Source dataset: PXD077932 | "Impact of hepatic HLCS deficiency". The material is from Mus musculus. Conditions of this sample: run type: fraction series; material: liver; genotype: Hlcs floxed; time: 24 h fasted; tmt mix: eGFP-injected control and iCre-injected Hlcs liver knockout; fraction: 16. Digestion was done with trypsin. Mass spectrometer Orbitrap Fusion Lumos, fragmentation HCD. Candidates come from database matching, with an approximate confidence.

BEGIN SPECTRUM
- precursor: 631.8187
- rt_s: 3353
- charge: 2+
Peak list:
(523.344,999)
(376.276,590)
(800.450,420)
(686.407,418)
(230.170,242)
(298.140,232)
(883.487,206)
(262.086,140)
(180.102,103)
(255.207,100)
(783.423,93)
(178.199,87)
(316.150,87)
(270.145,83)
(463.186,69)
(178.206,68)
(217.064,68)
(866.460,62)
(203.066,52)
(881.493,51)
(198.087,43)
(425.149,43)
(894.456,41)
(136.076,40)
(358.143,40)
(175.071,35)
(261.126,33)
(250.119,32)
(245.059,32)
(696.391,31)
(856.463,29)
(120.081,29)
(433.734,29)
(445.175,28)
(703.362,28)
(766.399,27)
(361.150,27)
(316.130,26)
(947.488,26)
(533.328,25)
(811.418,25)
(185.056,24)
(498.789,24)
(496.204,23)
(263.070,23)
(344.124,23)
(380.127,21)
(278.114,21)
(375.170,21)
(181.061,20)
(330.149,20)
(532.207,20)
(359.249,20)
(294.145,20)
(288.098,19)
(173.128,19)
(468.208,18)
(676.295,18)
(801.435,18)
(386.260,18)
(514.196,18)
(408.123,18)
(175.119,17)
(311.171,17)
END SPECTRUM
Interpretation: DSIM[Oxidation]NYFK[TMT6plex]
Probability: 99%
Mods: oxidation on M4 and a TMT 6/10/11-plex tag on K8 | Molecular formula: C54[13C]4H88N11[15N]O17S | Calculated monoisotopic mass: 1261.6216 Da | Error: +1.0 ppm | Backbone bonds with an ion: 6 of 7 | Order not shown by the fragments: D1-S2
Fragment annotation: 376.276 (y1); 523.344 (y2); 686.407 (y3); 800.450 (y4); 947.488 (y5); 203.066 (b2); 316.150 (b3); 463.186 (b4); 359.249 (y1-NH3); 783.423 (y4-NH3); 883.487 (y5-CH4SO); 185.056 (b2-H2O); 298.140 (b3-H2O); 445.175 (b4-H2O); 676.295 (b6-CH4SO); 175.071 (a2); 250.119 (int. NY-CO); 261.126 (int. IM[Oxidation]); 262.086 (int. M[Oxidation]N); 278.114 (int. NY); 375.170 (int. IM[Oxidation]N); 425.149 (int. M[Oxidation]NY); 120.081 (immonium F); 136.076 (immonium Y); 230.170 (cleaved tag)